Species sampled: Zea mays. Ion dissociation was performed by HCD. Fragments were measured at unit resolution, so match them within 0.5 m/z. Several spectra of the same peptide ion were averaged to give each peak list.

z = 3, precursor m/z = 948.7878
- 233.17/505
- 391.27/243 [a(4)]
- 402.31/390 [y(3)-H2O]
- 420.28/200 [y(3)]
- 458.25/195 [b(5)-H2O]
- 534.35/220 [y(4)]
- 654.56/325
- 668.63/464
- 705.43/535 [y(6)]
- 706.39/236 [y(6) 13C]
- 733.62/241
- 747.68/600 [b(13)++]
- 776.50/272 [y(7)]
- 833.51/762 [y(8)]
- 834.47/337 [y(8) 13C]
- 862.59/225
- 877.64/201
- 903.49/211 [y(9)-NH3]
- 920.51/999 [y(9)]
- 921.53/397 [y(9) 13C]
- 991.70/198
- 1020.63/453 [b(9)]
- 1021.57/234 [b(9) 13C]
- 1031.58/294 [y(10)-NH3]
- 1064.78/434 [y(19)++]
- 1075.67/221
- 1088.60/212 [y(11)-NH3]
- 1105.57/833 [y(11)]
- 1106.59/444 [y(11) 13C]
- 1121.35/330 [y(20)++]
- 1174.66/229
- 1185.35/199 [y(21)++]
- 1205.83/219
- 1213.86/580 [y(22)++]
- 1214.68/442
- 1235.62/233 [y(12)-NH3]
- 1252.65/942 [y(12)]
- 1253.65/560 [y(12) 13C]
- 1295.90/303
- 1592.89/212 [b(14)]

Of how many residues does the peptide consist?
Residue count: 26.

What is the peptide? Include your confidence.
TGPYGQIFRPDNFVFGQSGAGNNW[+15.9949]AK, probability 99%